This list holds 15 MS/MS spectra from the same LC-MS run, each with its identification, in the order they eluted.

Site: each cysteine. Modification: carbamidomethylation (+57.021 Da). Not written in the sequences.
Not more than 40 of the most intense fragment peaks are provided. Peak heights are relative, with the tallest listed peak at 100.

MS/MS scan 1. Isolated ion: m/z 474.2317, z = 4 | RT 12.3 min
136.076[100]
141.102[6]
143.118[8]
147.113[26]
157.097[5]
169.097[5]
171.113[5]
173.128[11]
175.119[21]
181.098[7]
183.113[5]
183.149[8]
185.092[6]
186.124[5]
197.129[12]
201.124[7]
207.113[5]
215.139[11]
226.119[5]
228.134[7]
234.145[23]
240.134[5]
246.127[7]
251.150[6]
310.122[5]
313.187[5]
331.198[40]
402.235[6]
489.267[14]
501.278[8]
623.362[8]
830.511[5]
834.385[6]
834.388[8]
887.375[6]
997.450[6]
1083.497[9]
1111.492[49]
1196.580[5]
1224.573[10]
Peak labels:
147.113: y1
234.145: y2
331.198: y3
402.235: y4
489.267: y5
313.187: y3-H2O
157.097: y3-H2O²⁺
834.385: b7-H2O
997.450: b8-H2O
1111.492: b9-H2O
1224.573: b10-H2O
215.139: a2
141.102: internal AP-CO
169.097: internal AP
173.128: internal IS-CO
183.113: internal IS-H2O
185.092: internal PS
201.124: internal IS
228.134: internal NL
136.076: Y immonium
Candidates, best first:
* EISNDRHYNLYSAPSK: probable
Elemental formula: C82H124N24O28
Monoisotopic mass: 1892.9017 Da
Precursor mass error: -2.1 ppm

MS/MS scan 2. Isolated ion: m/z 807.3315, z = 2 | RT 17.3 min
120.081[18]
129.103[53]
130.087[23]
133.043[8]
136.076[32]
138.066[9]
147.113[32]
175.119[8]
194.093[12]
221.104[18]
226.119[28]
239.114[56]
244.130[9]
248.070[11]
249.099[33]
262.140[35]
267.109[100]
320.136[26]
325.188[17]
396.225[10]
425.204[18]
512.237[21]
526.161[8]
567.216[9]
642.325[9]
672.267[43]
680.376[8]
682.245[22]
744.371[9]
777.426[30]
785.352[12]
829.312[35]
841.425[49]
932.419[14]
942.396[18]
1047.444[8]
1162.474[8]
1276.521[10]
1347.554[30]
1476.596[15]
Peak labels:
147.113: y1
262.140: y2
425.204: y3
512.237: y4
672.267: y5
785.352: y6
932.419: y7
1047.444: y8
1162.474: y9
1276.521: y10
1347.554: y11
1476.596: y12
267.109: b2
567.216: b5
682.245: b6
829.312: b7
942.396: b8
129.103: y1-H2O
130.087: y1-NH3
244.130: y2-H2O
249.099: b2-H2O
320.136: b3-H2O
239.114: a2
248.070: internal CS
526.161: internal CSYD
120.081: F immonium
133.043: C(cam) immonium
136.076: Y immonium
Candidates, best first:
* HEANDDFICSYDK: secure
Elemental formula: C68H96N18O26S
Monoisotopic mass: 1612.6464 Da
Precursor mass error: +1.3 ppm

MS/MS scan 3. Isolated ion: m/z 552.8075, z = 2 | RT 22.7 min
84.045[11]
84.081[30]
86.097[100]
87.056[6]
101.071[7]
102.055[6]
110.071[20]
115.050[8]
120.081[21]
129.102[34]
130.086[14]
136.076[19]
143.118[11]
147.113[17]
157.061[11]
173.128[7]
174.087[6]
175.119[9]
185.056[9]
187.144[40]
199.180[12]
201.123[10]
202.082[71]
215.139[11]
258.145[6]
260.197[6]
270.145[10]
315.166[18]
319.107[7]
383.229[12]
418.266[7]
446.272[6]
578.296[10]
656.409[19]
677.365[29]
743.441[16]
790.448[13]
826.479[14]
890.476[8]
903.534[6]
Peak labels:
147.113: y1
260.197: y2
418.266: y4
578.296: y5
677.365: y6
790.448: y7
903.534: y8
202.082: b2
315.166: b3
129.102: y1-H2O
130.086: y1-NH3
185.056: b2-NH3
174.087: a2
319.107: internal CSA
84.081: K-NH3 immonium
86.097: L/I immonium
87.056: N immonium
Candidates, best first:
* SNLIVCSALK: secure
Elemental formula: C47H85N13O15S
Monoisotopic mass: 1103.6009 Da
Precursor mass error: -0.4 ppm

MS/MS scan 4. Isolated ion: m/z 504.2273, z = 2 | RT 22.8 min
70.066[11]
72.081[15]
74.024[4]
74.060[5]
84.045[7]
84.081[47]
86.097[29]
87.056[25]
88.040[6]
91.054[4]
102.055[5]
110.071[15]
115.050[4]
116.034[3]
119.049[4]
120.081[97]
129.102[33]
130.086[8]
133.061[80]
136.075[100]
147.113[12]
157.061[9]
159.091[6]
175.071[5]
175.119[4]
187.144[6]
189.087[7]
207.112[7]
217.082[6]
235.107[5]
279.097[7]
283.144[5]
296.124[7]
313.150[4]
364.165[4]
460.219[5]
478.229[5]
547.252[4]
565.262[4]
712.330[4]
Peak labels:
133.061: y1
296.124: y2
478.229: b4
565.262: b5
712.330: b6
115.050: y1-H2O
116.034: y1-NH3
279.097: y2-NH3
313.150: b3-H2O
460.219: b4-H2O
547.252: b5-H2O
175.071: a2
207.112: internal FS-CO
235.107: internal FS
84.081: K-NH3 immonium
87.056: N immonium
88.040: D immonium
120.081: F immonium
136.075: Y immonium
Candidates, best first:
* SDKFSFYN: secure
Elemental formula: C47H62N10O15
Monoisotopic mass: 1006.4396 Da
Precursor mass error: +0.4 ppm

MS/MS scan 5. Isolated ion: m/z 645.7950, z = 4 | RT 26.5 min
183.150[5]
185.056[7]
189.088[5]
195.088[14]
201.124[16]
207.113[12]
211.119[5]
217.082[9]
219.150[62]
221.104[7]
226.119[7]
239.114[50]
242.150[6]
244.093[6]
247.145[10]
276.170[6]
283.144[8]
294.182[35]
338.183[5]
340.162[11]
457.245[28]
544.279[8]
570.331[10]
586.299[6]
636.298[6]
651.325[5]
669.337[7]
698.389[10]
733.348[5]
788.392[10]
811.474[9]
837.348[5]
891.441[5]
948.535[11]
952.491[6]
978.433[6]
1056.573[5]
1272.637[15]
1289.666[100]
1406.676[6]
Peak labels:
294.182: y2
457.245: y3
570.331: y4
698.389: y5
811.474: y6
948.535: y7
1406.676: y11
247.145: b2
586.299: b5
276.170: y2-H2O
669.337: b6-H2O
219.150: a2
338.183: internal VTH
340.162: internal THT
Candidates, best first:
* FVTHTTQDDEDNNDHLQIYFK: probable
Elemental formula: C113H162N30O40
Monoisotopic mass: 2579.1565 Da
Precursor mass error: -2.2 ppm

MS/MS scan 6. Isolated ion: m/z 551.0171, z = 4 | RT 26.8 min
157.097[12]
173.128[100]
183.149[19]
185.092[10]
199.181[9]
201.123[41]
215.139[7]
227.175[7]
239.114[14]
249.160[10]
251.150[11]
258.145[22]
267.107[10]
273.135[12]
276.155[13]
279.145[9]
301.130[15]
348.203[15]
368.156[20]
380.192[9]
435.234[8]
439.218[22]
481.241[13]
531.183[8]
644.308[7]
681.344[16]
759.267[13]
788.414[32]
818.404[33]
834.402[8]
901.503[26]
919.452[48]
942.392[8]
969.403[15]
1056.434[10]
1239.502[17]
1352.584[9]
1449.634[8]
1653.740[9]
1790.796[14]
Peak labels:
276.155: y2
439.218: y3
681.344: y5
818.404: y6
919.452: y7
1653.740: y13
1790.796: y14
201.123: b2
258.145: y2-H2O
173.128: a2
157.097: internal SP-CO
185.092: internal SP
215.139: internal IT
239.114: internal TH
251.150: internal IH
267.107: internal HE
273.135: internal HY-CO
301.130: internal HY
348.203: internal PIH
368.156: internal THE
380.192: internal HEI
435.234: internal SPIH
481.241: internal ITHE
531.183: internal HYDD
Candidates, best first:
* ISPIHYDDNNITHEIYEK: probable
Elemental formula: C98H145N25O33
Monoisotopic mass: 2200.0437 Da
Precursor mass error: -2.0 ppm

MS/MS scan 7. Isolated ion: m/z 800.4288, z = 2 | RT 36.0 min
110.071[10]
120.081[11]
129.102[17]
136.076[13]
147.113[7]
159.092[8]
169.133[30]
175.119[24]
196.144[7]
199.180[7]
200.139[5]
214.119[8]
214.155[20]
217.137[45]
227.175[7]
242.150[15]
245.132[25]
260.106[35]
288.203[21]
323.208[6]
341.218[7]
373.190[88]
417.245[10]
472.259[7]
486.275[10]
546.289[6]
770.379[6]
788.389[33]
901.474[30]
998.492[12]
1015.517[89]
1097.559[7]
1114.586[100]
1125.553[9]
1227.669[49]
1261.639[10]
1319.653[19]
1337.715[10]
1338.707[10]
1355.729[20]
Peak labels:
175.119: y1
288.203: y2
417.245: y3
546.289: y4
788.389: y6
901.474: y7
1015.517: y8
1114.586: y9
1227.669: y10
1355.729: y11
245.132: b2
373.190: b3
486.275: b4
770.379: y6-H2O
998.492: y8-NH3
1097.559: y9-NH3
1337.715: y11-H2O
1338.707: y11-NH3
217.137: a2
214.119: internal VN
214.155: internal QI-CO
242.150: internal QI
260.106: internal MQ
341.218: internal QIV
472.259: internal MQIV
Candidates, best first:
* IMQIVNLQNEEIR: secure
Elemental formula: C68H118N20O22S
Monoisotopic mass: 1598.8450 Da
Precursor mass error: -1.2 ppm

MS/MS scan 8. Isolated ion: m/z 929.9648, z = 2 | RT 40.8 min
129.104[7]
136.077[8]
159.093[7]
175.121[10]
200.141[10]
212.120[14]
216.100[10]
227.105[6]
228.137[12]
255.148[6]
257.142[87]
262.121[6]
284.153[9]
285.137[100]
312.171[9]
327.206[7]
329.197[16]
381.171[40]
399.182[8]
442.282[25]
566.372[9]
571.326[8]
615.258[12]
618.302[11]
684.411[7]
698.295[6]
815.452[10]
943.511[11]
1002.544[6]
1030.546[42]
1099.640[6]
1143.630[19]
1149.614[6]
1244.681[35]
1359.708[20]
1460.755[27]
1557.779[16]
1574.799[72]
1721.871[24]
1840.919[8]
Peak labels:
175.121: y1
329.197: y3
442.282: y4
571.326: y5
684.411: y6
815.452: y7
943.511: y8
1030.546: y9
1143.630: y10
1244.681: y11
1359.708: y12
1460.755: y13
1574.799: y14
1721.871: y15
285.137: b2
399.182: b3
615.258: b5
255.148: y2-NH3
312.171: y3-NH3
1557.779: y14-NH3
381.171: b3-H2O
698.295: b6-H2O
257.142: a2
216.100: internal NT
262.121: internal FN
Candidates, best first:
* HFNTDTISQMLEIGPR: probable
Elemental formula: C80H127N23O26S
Monoisotopic mass: 1857.9043 Da
Precursor mass error: +5.8 ppm

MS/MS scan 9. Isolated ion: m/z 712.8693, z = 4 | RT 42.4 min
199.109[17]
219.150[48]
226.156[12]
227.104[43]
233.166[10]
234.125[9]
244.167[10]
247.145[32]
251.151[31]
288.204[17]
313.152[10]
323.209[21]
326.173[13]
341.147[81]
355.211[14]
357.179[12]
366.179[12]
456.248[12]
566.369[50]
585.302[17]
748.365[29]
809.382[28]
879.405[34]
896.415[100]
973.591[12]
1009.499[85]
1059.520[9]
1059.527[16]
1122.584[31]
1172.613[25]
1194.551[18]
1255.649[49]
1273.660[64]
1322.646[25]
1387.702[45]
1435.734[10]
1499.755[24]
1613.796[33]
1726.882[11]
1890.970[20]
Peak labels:
288.204: y2
809.382: y6
896.415: y7
1009.499: y8
1122.584: y9
251.151: b2
366.179: b3
1059.520: b10
1172.613: b11
1273.660: b12
1499.755: b14
1613.796: b15
1726.882: b16
1255.649: b12-H2O
199.109: internal TP
227.104: internal PE
341.147: internal PEN
357.179: internal ENI
Candidates, best first:
* LHDAGLSHLDLTPENILISDNYELR: secure
Elemental formula: C125H198N34O42
Monoisotopic mass: 2847.4403 Da
Precursor mass error: +2.7 ppm

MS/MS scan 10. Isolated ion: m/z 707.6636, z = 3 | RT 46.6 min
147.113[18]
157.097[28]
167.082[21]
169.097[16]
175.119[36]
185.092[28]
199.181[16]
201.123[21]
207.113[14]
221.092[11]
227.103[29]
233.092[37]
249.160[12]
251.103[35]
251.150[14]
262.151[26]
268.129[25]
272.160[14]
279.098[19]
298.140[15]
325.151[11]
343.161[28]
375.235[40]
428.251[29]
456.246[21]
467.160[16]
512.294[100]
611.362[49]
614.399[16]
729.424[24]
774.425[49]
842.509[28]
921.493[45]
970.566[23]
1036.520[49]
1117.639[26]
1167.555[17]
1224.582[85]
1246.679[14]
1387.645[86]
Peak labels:
175.119: y1
262.151: y2
375.235: y3
512.294: y4
611.362: y5
774.425: y6
921.493: y7
1036.520: y8
1167.555: y9
1224.582: y10
1387.645: y11
279.098: b2
251.103: a2
157.097: internal PS-CO
167.082: internal PS-H2O
185.092: internal PS
201.123: internal LS
221.092: internal YG
251.150: internal HL
272.160: internal TGI
343.161: internal PSTG
456.246: internal PSTGI
467.160: internal YGMD
Candidates, best first:
* YDPSTGIYGMDFYVHLSR: secure
Elemental formula: C97H137N23O29S
Monoisotopic mass: 2119.9673 Da
Precursor mass error: +0.8 ppm

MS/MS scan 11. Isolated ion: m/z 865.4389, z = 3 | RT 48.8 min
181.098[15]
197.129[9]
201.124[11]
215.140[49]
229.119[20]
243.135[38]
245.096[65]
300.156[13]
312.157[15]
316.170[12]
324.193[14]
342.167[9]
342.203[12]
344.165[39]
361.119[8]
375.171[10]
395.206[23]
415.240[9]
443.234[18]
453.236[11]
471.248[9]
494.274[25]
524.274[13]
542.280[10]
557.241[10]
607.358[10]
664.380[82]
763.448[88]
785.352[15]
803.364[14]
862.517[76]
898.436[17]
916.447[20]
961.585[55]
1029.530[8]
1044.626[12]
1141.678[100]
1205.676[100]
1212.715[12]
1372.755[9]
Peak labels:
395.206: y3
494.274: y4
607.358: y5
664.380: y6
763.448: y7
862.517: y8
961.585: y9
1205.676: y11
243.135: b2
342.203: b3
471.248: b4
542.280: b5
803.364: b7
916.447: b8
1029.530: b9
1044.626: y10-CH4SO
1141.678: y11-CH4SO
1212.715: y12-CH4SO
324.193: b3-H2O
453.236: b4-H2O
524.274: b5-H2O
785.352: b7-H2O
898.436: b8-H2O
215.140: a2
201.124: internal VE-CO
229.119: internal VE
245.096: internal PM[Oxidation]
300.156: internal VEA
344.165: internal PM[Oxidation]V
361.119: internal EAC
375.171: internal CTI
443.234: internal PM[Oxidation]VV
Candidates, best first:
* EIVEACTIIECAPM[Oxidation]VVVGIVGYR: secure
Elemental formula: C113H188N28O35S3
Monoisotopic mass: 2593.2954 Da
Precursor mass error: -0.2 ppm

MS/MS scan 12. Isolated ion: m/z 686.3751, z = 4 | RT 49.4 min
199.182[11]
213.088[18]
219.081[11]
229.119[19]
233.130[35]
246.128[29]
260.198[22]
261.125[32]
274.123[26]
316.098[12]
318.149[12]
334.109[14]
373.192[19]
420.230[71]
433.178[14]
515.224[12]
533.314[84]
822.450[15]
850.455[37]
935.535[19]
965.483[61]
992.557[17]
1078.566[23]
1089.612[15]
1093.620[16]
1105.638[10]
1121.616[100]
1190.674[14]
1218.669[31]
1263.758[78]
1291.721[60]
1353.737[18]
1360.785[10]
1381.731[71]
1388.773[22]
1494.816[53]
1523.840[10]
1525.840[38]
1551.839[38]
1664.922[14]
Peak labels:
260.198: y2
420.230: y3
533.314: y4
850.455: y7
965.483: y8
1078.566: y9
992.557: b9
1105.638: b10
1291.721: b11
1388.773: b12
1551.839: b13
1664.922: b14
1360.785: a12
1523.840: a13
316.098: internal DSM-H2O
318.149: internal SMV
334.109: internal DSM
373.192: internal VLC
433.178: internal DSMV
Candidates, best first:
* GIPDKLRPDIWPYLLDSMVLCLK: secure
Elemental formula: C127H204N30O33S2
Monoisotopic mass: 2741.4649 Da
Precursor mass error: +2.3 ppm

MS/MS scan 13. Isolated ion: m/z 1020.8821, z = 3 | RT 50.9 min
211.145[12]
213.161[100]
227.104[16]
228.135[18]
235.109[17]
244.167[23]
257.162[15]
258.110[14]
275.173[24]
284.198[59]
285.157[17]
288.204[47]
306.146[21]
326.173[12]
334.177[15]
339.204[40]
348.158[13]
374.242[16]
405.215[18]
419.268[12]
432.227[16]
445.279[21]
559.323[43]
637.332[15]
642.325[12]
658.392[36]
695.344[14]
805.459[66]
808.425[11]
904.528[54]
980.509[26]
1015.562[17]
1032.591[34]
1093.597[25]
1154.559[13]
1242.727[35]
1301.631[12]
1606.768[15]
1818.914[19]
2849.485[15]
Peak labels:
275.173: y2
374.242: y3
445.279: y4
559.323: y5
658.392: y6
805.459: y7
904.528: y8
1032.591: y9
1242.727: y11
213.161: b2
284.198: b3
1818.914: b16
257.162: y2-H2O
1015.562: y9-NH3
211.145: internal PL
228.135: internal QV
235.109: internal AY
285.157: internal VNA
306.146: internal AYA
334.177: internal VAY
339.204: internal PLQ
348.158: internal AFE
405.215: internal VAYA
432.227: internal FVNA
Candidates, best first:
* IVAYAFEIIHLM[Oxidation]TGENPLQVFVNAVQK: probable
Elemental formula: C142H222N34O39S
Monoisotopic mass: 3059.6154 Da
Precursor mass error: +3.0 ppm

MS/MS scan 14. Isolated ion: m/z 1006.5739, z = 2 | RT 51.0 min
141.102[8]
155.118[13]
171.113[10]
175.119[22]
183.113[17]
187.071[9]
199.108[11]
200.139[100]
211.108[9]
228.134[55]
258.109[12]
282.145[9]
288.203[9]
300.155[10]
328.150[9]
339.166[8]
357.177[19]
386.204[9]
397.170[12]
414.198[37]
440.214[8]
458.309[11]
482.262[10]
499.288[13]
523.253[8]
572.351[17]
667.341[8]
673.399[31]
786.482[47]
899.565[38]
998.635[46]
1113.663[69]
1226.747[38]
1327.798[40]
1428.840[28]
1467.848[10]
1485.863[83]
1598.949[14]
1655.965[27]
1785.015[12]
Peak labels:
175.119: y1
288.203: y2
458.309: y4
572.351: y5
673.399: y6
786.482: y7
899.565: y8
998.635: y9
1113.663: y10
1226.747: y11
1327.798: y12
1428.840: y13
1485.863: y14
1598.949: y15
1655.965: y16
1785.015: y17
228.134: b2
357.177: b3
414.198: b4
1467.848: y14-H2O
211.108: b2-NH3
339.166: b3-H2O
397.170: b4-NH3
667.341: b7-H2O
200.139: a2
386.204: a4
171.113: internal GL
187.071: internal EG
282.145: internal IEG-H2O
300.155: internal IEG
Candidates, best first:
* NIEGLGTTIDVILTNGILR: secure
Elemental formula: C88H154N24O29
Monoisotopic mass: 2011.1314 Da
Precursor mass error: +0.9 ppm

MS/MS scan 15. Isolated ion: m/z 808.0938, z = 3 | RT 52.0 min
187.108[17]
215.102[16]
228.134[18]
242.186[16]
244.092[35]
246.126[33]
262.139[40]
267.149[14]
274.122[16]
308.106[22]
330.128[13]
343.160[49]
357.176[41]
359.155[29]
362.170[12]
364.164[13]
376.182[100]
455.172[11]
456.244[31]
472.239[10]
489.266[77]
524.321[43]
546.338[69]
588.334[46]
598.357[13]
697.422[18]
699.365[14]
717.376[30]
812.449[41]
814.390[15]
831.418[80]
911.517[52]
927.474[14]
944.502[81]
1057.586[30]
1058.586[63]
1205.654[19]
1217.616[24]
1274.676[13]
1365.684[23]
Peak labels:
262.139: y2
376.182: y3
489.266: y4
588.334: y5
717.376: y6
831.418: y7
944.502: y8
1057.586: y9
1217.616: y10
242.186: b2
598.357: b5
697.422: b6
812.449: b7
911.517: b8
1058.586: b9
1205.654: b10
1365.684: b11
359.155: y3-NH3
472.239: y4-NH3
699.365: y6-H2O
814.390: y7-NH3
927.474: y8-NH3
187.108: internal DV-CO
215.102: internal DV
228.134: internal LN
244.092: internal QD
246.126: internal CI-CO
274.122: internal CI
308.106: internal FC
330.128: internal DVD
343.160: internal QDV
357.176: internal LQD
362.170: internal DVF
455.172: internal FFC
456.244: internal LQDV
Candidates, best first:
* LKLQDVDVFFCILNEVINDK: secure
Elemental formula: C110H176N26O33S
Monoisotopic mass: 2421.2614 Da
Precursor mass error: -0.7 ppm

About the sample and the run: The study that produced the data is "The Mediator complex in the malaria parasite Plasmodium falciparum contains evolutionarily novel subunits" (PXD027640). Sample from Plasmodium falciparum 3D7. The study asks whether Plasmodium falciparum has a Mediator complex. It identifies interaction partners of the conserved Mediator subunit PfMed31 by co-immunoprecipitation of HA-tagged PfMed31 from parasites, followed by mass spectrometry. Only one pull-down run is deposited. Recorded for this sample: strain: 3D7; genotype: PfMed31 HA-tagged; treatment: bait: PfMed31-HA. Enzymatic digestion was performed using trypsin. Acquisition was done on Q Exactive.